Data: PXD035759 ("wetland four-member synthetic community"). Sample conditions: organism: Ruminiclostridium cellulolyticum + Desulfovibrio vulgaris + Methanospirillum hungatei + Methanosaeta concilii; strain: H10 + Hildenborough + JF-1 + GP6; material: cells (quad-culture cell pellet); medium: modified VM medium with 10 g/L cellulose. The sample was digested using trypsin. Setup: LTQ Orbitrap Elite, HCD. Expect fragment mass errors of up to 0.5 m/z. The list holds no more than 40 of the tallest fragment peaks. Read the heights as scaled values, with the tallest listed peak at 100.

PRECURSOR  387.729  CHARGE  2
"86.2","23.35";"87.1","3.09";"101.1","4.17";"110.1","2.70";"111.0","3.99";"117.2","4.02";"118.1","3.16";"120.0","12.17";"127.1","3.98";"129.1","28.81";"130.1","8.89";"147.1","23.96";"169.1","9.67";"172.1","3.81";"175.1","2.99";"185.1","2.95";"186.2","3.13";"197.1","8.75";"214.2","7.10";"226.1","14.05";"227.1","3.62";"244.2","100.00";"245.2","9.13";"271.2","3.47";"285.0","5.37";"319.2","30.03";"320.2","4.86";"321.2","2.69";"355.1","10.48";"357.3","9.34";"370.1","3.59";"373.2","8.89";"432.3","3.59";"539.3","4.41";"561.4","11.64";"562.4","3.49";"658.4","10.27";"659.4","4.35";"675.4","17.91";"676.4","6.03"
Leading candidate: VNGFIPK (99%)
PTMs: none
Molecular formula: C37H59N9O9
Monoisotopic mass: 773.4436 Da
Matched intensity: 67%
Protein: AAA ATPase (Ccel_1435, B8I1W3)
Protein positions: 314-320
Measured neutral mass: 773.443 Da
Order not fixed by the main ion series: none
Marked peaks: 147.1 (y1), 244.2 (y2), 357.3 (y3), 561.4 (y5), 675.4 (y6), 214.2 (b2), 271.2 (b3), 129.1 (y1-H2O), 226.1 (y2-H2O), 658.4 (y6-NH3), 197.1 (b2-NH3), 186.2 (a2), 86.2 (imm L/I), 120.0 (imm F), 562.4 (y5 13C), 659.4 (y6-NH3 13C), 676.4 (y6 13C)